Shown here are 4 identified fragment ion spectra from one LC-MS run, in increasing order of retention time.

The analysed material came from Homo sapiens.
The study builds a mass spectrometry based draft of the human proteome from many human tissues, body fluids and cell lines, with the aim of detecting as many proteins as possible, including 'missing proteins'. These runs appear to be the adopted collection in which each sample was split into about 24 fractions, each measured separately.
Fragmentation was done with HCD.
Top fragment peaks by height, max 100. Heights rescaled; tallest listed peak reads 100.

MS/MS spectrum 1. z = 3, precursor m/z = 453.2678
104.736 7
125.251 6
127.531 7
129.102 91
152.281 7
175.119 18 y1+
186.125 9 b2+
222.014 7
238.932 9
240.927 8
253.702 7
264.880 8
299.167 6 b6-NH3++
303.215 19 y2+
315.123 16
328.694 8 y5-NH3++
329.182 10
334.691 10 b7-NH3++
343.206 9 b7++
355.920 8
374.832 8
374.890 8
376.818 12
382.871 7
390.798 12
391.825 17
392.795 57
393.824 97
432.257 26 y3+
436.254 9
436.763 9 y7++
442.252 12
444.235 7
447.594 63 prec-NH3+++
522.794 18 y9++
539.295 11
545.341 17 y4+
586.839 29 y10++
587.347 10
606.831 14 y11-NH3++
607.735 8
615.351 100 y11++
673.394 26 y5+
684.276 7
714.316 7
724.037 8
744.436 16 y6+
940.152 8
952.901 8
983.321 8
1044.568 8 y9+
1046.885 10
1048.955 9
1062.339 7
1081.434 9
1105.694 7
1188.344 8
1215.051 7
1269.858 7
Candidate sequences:
1. KGKGDKAQIEKR (high, 99%)
Chemical formula: C57H104N20O18 | Matched intensity: 41% | Backbone bonds with an ion: 10 of 11

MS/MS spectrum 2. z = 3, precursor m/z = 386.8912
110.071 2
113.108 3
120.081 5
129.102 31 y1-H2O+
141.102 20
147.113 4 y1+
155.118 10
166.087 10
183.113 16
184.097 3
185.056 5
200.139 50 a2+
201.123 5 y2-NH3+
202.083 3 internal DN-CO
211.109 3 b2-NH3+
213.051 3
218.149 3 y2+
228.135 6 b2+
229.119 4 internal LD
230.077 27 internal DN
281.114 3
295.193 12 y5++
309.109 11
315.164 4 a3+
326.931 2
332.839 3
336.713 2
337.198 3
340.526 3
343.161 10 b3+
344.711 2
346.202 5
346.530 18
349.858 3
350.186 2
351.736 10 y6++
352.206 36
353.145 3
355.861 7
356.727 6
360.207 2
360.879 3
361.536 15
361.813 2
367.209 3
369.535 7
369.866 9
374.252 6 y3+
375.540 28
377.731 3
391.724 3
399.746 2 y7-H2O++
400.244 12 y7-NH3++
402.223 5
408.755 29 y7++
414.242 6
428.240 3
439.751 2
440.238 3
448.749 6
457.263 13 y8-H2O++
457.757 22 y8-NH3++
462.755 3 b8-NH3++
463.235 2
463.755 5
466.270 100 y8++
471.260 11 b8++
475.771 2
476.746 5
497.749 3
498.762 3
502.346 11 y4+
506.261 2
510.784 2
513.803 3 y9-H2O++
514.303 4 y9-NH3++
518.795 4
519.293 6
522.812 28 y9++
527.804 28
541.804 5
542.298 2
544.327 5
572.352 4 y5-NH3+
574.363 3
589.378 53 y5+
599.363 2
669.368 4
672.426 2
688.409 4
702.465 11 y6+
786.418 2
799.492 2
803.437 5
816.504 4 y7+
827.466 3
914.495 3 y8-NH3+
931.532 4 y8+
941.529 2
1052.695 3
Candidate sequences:
1. NLDNISKRAK (high, 99%)
Chemical formula: C48H87N17O16 | Matched intensity: 55% | Backbone bonds with an ion: 9 of 9

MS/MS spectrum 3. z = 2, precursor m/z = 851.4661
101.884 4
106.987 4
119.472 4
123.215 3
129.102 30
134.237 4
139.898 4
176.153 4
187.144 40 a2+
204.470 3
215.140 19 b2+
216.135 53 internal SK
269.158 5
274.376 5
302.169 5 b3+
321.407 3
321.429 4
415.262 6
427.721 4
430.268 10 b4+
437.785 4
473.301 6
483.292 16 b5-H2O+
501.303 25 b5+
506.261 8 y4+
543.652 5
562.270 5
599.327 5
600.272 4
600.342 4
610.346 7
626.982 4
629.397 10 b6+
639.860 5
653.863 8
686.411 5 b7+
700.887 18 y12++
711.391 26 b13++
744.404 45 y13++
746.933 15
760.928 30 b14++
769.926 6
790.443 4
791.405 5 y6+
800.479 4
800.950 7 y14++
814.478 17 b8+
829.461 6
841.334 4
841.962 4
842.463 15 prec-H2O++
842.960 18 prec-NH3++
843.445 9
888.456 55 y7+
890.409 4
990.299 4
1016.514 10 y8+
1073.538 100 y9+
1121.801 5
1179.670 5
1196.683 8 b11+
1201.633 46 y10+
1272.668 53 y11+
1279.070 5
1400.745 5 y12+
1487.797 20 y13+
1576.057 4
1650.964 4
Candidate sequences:
1. TISKAKGQPREPQVY (high, 99%)
Chemical formula: C75H124N22O23 | Matched intensity: 75% | Backbone bonds with an ion: 12 of 14

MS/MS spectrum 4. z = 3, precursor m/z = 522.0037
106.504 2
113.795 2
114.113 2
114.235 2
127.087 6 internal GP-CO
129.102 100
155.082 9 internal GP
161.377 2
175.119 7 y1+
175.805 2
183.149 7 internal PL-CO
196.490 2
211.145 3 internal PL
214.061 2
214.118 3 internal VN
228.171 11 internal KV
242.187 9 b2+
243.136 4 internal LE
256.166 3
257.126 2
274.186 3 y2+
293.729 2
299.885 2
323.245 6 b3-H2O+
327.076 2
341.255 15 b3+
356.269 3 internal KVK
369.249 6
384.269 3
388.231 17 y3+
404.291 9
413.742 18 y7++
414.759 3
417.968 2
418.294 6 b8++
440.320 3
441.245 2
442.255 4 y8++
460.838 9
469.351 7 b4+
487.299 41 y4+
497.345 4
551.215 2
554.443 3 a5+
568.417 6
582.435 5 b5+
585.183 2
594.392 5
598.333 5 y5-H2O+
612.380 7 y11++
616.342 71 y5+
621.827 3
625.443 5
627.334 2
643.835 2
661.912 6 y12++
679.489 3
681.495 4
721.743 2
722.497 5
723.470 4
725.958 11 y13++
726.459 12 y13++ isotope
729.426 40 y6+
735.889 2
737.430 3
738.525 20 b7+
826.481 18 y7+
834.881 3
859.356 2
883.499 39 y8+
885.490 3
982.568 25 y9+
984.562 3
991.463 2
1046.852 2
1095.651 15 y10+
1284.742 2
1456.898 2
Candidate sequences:
1. IKVKIVGPLEVNVR (high, 99%)
Chemical formula: C72H130N20O18 | Matched intensity: 66% | Backbone bonds with an ion: 13 of 13